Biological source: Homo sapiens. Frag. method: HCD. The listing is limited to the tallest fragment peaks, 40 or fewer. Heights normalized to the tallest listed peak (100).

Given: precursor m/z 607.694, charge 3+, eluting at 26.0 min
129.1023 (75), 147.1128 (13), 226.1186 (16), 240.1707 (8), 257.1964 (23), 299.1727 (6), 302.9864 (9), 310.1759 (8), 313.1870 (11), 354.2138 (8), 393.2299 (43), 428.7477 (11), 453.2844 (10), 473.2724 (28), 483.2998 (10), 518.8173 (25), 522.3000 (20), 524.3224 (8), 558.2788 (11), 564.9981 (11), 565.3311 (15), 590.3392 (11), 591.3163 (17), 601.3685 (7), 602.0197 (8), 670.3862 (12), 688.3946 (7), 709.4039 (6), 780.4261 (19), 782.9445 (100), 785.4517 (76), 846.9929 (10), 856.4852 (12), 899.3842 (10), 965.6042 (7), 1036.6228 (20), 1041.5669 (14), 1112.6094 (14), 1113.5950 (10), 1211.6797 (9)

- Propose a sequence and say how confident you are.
  KKPQKVAGGAAPSKPASAK (confidence 0.99)

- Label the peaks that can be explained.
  [(129.1023, "b2²⁺"), (147.1128, "y1"), (226.1186, "int(PQ)"), (240.1707, "b2-NH3"), (257.1964, "b2"), (313.1870, "int(PSK)"), (354.2138, "int(KPQ)"), (393.2299, "y8²⁺"), (428.7477, "y9²⁺"), (453.2844, "int(PQKV)"), (473.2724, "y5"), (483.2998, "b10²⁺"), (518.8173, "b11²⁺"), (522.3000, "y17³⁺"), (524.3224, "int(PQKVA)"), (564.9981, "y18³⁺"), (565.3311, "y18³⁺ iso1"), (601.3685, "y6"), (602.0197, "prec-NH3³⁺"), (670.3862, "y15²⁺"), (688.3946, "y7"), (782.9445, "y17²⁺"), (785.4517, "y8"), (846.9929, "y18²⁺"), (856.4852, "y9"), (965.6042, "b10"), (1036.6228, "b11"), (1041.5669, "y12"), (1112.6094, "y13"), (1211.6797, "y14")]